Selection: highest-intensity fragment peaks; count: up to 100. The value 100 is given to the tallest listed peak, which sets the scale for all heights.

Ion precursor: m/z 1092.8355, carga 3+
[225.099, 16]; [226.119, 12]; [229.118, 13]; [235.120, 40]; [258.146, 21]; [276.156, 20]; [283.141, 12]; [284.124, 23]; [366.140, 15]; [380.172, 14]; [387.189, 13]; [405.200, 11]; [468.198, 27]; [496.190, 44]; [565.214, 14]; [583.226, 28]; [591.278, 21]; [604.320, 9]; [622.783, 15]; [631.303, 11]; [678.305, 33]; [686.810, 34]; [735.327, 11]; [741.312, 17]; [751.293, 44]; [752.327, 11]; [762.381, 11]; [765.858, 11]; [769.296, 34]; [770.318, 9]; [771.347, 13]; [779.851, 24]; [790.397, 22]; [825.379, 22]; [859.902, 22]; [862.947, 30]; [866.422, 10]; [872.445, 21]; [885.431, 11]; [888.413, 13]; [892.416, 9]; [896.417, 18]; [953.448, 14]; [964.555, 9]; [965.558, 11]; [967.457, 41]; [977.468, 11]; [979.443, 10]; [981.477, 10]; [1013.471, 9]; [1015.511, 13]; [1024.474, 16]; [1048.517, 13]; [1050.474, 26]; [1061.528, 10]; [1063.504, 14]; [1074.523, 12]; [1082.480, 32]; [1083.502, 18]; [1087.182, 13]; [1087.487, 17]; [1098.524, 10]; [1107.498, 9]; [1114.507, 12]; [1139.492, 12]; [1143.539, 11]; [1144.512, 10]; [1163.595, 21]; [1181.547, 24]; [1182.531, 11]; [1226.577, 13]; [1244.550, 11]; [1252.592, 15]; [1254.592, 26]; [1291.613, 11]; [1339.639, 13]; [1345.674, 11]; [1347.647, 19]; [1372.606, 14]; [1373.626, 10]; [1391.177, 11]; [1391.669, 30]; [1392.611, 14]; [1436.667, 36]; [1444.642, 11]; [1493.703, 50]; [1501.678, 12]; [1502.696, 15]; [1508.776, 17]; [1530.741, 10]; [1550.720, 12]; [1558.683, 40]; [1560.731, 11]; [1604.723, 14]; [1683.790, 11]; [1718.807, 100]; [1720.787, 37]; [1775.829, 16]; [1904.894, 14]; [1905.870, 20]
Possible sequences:
#1 DGWHSWPIAH[Carbamidomethyl]QWPQGPSAVDAAFSWEEK [75%]
#2 something unlisted [25%]
Interpreted peaks:
y2	276.156
y3	405.200
y4	591.278
y5	678.305
y6	825.379
y7	896.417
y8	967.457
y9	1082.480
y10	1181.547
y11	1252.592
y12	1339.639
y13	1436.667
y14	1493.703
y16	1718.807
y16++	859.902
y17	1904.894
y22++	1254.592
y23++	1347.647
y24++	1391.177
b4	496.190
b5	583.226
b6	769.296
b8	979.443
b9	1050.474
b10	1244.550
b10++	622.783
b11	1372.606
b11++	686.810
b12	1558.683
b12++	779.851
b14++	892.416
b22++	1226.577
y2-H2O	258.146
y3-H2O	387.189
y15-NH3	1604.723
b5-H2O	565.214
b6-H2O	751.293
b12-NH3++	771.347
b21-NH3++	1182.531
a4	468.198
a6	741.312
internal-HS	225.099
internal-PQ	226.119
internal-PQG	283.141
internal-PIAH[Carbamidomethyl]Q	604.320
internal-PIAH[Carbamidomethyl]QW	790.397
y24++ iso1	1391.669

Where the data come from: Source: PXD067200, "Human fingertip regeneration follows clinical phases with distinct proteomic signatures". Sample from Homo sapiens. Experimental condition: material: wound fluid; clinical group: fingertip amputation wound; treatment: silicone finger cap. Peptides were produced with trypsin as the protease. Source instrument: Q Exactive HF.